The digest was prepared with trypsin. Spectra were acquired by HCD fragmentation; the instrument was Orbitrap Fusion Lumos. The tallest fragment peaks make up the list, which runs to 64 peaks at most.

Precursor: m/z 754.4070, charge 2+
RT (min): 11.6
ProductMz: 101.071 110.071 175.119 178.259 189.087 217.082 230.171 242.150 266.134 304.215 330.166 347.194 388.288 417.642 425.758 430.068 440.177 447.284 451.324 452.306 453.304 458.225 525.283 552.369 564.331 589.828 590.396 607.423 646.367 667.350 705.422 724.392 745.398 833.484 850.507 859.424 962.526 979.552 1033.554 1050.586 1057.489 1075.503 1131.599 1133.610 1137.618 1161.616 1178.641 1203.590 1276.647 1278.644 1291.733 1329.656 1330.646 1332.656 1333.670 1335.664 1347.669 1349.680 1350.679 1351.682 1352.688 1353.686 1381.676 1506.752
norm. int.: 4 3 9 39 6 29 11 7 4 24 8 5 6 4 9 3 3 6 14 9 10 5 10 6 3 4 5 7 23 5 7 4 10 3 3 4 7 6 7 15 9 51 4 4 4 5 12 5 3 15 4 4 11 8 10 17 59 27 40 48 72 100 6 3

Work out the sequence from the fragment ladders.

Neutral mass 1506.799 Da (precursor m/z 754.4070, 2+).

y-ion ladder, read starting at the C-terminus, from H2O plus a proton (19.018):
y1 451.324: +432.306 = K(+304.21)
y2 607.423: +156.099 = R
y4 850.507: +243.084 = a gap, perhaps D + Q, or E + N, or G + W
y5 979.552: +129.045 = E
y6 1050.586: +71.034 = A
y7 1178.641: +128.055 = Q
y8 1291.733: +113.092 = L/I
Remaining mass between the last y ion and MH+: 216.07 = a gap, perhaps D + T, or E + S

b ions: N-terminus first, starting mass one proton (1.007):
b2 217.082: +216.075 = a gap, perhaps D + T, or E + S
b3 330.166: +113.084 = L/I
b4 458.225: +128.059 = Q
b(n) 1057.489: +599.264 = a gap (residues unknown)
(MH+ - H2O) less the final b ion: 432.31 = K(+304.21)

Sequence with mass gaps: [216.075 Da]LQAE[243.084 Da]RK[TMTpro]. Each L may be isoleucine.

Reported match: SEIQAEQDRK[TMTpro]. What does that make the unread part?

216.075 Da is SE, whose residues add up to 216.075.
243.084 Da is QD, whose residues add up to 243.086.
The peptide's calculated mass is 1506.796 Da.

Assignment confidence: 99%
Fragment matches: 101.071 (immonium Q), 189.087 (a2), 217.082 (b2), 330.166 (b3), 451.324 (y1), 458.225 (b4), 589.828 (y7++), 590.396 (y2-NH3), 607.423 (y2), 646.367 (y8++), 705.422 (y3-NH3), 745.398 (precursor-H2O++), 833.484 (y4-NH3), 850.507 (y4), 962.526 (y5-NH3), 979.552 (y5), 1033.554 (y6-NH3), 1050.586 (y6), 1057.489 (b9), 1161.616 (y7-NH3), 1178.641 (y7), 1291.733 (y8)